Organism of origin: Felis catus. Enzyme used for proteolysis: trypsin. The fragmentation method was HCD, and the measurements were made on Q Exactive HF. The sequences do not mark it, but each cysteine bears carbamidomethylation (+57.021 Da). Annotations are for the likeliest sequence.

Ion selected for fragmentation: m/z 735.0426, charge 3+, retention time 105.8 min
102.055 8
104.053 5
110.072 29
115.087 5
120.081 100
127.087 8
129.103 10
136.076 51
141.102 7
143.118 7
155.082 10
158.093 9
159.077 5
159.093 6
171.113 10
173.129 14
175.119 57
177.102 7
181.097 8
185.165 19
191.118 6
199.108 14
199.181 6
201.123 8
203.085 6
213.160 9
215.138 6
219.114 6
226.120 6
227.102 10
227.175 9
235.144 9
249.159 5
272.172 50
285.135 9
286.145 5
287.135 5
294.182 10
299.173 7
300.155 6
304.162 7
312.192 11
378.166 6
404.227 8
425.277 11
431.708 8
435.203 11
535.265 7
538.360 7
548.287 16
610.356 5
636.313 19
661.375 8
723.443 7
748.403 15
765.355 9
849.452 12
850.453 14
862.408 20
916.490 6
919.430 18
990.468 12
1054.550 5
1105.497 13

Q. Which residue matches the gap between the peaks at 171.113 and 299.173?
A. Gap of 128.060 observed, consistent with residue mass 128.059 for glutamine (Q).

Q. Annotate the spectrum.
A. 175.12 [y1] | 404.23 [y3] | 535.27 [y4] | 636.31 [y5] | 765.36 [y6] | 862.41 [y7] | 431.71 [y7++] | 919.43 [y8] | 990.47 [y9] | 1105.50 [y10] | 171.11 [b2] | 299.17 [b3] | 610.36 [b6] | 723.44 [b7] | 158.09 [y1-NH3] | 143.12 [a2] | 226.12 [internal AGP] | 294.18 [internal PTL-H2O] | 312.19 [internal PTL] | 378.17 [internal YVD] | 425.28 [internal PTLL] | 538.36 [internal PTLLL] | 102.06 [Imm-E] | 104.05 [Imm-M] | 136.08 [Imm-Y]

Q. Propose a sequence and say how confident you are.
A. IGQPTLLLYVDAGPETMTQR - almost certain